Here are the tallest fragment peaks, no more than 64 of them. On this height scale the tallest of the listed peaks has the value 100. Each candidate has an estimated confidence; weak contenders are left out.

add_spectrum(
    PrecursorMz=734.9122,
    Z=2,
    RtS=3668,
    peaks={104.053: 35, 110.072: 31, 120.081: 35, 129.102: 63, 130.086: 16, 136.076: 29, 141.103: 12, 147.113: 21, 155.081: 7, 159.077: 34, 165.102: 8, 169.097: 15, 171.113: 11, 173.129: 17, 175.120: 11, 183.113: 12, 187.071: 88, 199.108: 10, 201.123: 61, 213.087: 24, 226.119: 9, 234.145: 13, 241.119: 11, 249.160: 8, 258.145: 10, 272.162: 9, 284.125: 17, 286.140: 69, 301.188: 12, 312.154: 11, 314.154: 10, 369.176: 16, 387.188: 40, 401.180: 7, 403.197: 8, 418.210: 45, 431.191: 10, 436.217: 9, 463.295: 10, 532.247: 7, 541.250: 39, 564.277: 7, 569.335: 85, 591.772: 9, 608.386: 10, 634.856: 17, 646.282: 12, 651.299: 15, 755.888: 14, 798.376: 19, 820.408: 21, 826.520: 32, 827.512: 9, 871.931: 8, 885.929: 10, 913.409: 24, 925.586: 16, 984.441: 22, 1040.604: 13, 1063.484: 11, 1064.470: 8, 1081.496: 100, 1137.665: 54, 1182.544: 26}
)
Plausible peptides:
#1 ISMPDVGLNLKGPK (confidence 0.99)
Molecular formula: C65H113N17O19S; Theoretical neutral mass: 1467.8119 Da; Mass error: -1.4 ppm; Matched intensity: 34%; Protein match: AHNAK nucleoprotein (Ahnak, E9Q616); Position in protein: 1698-1711; Protein's organism: Mus musculus; Neutral mass: 1467.810 Da
Fragment matches: 104.05 [imm M] | 129.10 [y1-H2O] | 130.09 [y1-NH3] | 147.11 [y1] | 173.13 [a2] | 183.11 [b2-H2O] | 201.12 [b2] | 301.19 [y3] | 312.15 [internal-PDV] | 314.15 [b3-H2O] | 369.18 [internal-PDVG] | 463.30 [y9++] | 569.34 [y11++] | 634.86 [y12++] | 826.52 [y8] | 925.59 [y9] | 1040.60 [y10] | 1137.67 [y11]

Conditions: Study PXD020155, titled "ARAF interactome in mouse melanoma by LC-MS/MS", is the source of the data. Sample organism: Mus musculus. Sample details: strain: NRAS-mutated mouse melanoma cells; material: cultured melanoma cells; medium: HAM F-12 with 10% fetal bovine serum; extract: anti-ARAF immunoprecipitation, on-bead tryptic digest. The protease here was trypsin. These are HCD spectra acquired on Q Exactive HF-X.